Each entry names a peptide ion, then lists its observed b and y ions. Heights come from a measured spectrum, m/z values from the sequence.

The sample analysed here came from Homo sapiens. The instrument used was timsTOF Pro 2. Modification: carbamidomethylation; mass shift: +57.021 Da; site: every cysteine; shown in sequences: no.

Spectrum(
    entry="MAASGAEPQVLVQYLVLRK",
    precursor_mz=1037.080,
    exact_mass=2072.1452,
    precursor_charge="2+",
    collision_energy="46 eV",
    data=[(515.366, 699, "y4+"), (618.255, 999, "b7+"), (791.514, 272, "y6+"), (919.572, 272, "y7+"), (942.435, 481, "b10+"), (1018.641, 590, "y8+"), (1055.519, 500, "b11+"), (1584.947, 400, "y13+")]
)

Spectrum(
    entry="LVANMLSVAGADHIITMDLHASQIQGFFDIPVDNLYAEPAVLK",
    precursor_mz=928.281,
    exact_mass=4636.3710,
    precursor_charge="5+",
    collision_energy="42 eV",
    data=[(213.160, 693, "b2+"), (284.197, 583, "b3+"), (359.265, 502, "y3+"), (398.240, 502, "b4+"), (527.355, 947, "y5+"), (529.280, 352, "b5+"), (642.364, 670, "b6+"), (656.398, 375, "y6+"), (714.890, 600, "y13++"), (727.435, 999, "y7+"), (729.396, 554, "b7+"), (771.432, 473, "y14++"), (828.465, 416, "b8+"), (890.498, 693, "y8+"), (902.480, 427, "y16++"), (1003.582, 294, "y9+"), (1027.560, 370, "b11+"), (1117.625, 196, "y10+"), (1131.074, 924, "b22++"), (1189.126, 283, "y21++"), (1195.104, 329, "b23++"), (1232.642, 531, "y22++"), (1232.652, 127, "y11+"), (1251.646, 410, "b24++"), (1268.160, 791, "y23++"), (1279.646, 450, "b13+"), (1315.675, 606, "b25++"), (1331.721, 219, "y12+"), (1344.186, 421, "b26++"), (1428.773, 416, "y13+"), (1548.768, 681, "b29++"), (1605.310, 300, "b30++")]
)

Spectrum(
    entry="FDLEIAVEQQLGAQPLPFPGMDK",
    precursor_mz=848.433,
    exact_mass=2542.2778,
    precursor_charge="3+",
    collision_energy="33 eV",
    data=[(263.103, 804, "b2+"), (376.187, 682, "b3+"), (396.191, 999, "y7++"), (501.260, 841, "y9++"), (505.229, 664, "b4+"), (547.254, 993, "y5+"), (565.289, 420, "y10++"), (600.808, 743, "y11++"), (618.313, 743, "b5+"), (629.318, 566, "y12++"), (689.350, 682, "b6+"), (749.890, 548, "y14++"), (788.419, 372, "b7+"), (791.376, 518, "y7+"), (813.919, 365, "y15++"), (878.440, 688, "y16++"), (904.460, 676, "y8+"), (917.461, 286, "b8+"), (963.493, 317, "y18++"), (1001.512, 530, "y9+"), (1045.520, 896, "b9+"), (1084.556, 396, "y20++"), (1129.571, 335, "y10+"), (1141.099, 451, "y21++"), (1173.579, 628, "b10+"), (1200.608, 378, "y11+"), (1257.630, 299, "y12+"), (1286.663, 262, "b11+"), (1343.684, 390, "b12+"), (1370.714, 55, "y13+"), (1414.721, 390, "b13+")]
)

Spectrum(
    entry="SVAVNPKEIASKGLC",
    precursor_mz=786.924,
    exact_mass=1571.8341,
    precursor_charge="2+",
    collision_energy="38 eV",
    data=[(258.145, 999, "b3+"), (292.133, 304, "y2+"), (349.154, 438, "y3+"), (471.256, 500, "b5+"), (477.249, 105, "y4+"), (564.281, 738, "y5+"), (635.318, 380, "y6+"), (696.404, 176, "b7+"), (748.402, 247, "y7+"), (825.446, 452, "b8+"), (877.445, 533, "y8+"), (938.531, 495, "b9+"), (1005.540, 257, "y9+"), (1009.568, 224, "b10+"), (1096.600, 171, "b11+"), (1102.593, 414, "y10+"), (1216.635, 119, "y11+"), (1224.695, 300, "b12+"), (1281.716, 257, "b13+"), (1386.741, 433, "y13+")]
)

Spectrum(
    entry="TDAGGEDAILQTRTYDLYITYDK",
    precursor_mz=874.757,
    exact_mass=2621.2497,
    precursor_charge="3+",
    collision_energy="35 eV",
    data=[(217.082, 999, "b2+"), (262.140, 710, "y2+"), (288.119, 730, "b3+"), (345.140, 840, "b4+"), (402.162, 613, "b5+"), (425.203, 689, "y3+"), (526.251, 696, "y4+"), (531.205, 538, "b6+"), (639.335, 455, "y5+"), (646.232, 627, "b7+"), (717.269, 682, "b8+"), (725.864, 710, "y11++"), (776.388, 655, "y12++"), (802.398, 779, "y6+"), (830.353, 558, "b9+"), (840.417, 682, "y13++"), (896.959, 909, "y14++"), (915.482, 407, "y7+"), (943.437, 262, "b10+"), (953.501, 538, "y15++"), (989.020, 538, "y16++"), (1030.509, 303, "y8+"), (1046.533, 572, "y17++"), (1049.010, 868, "b19++"), (1111.055, 779, "y18++"), (1139.566, 710, "y19++"), (1168.076, 586, "y20++"), (1172.543, 951, "b12+"), (1193.573, 165, "y9+"), (1203.595, 847, "y21++"), (1238.579, 613, "b22++")]
)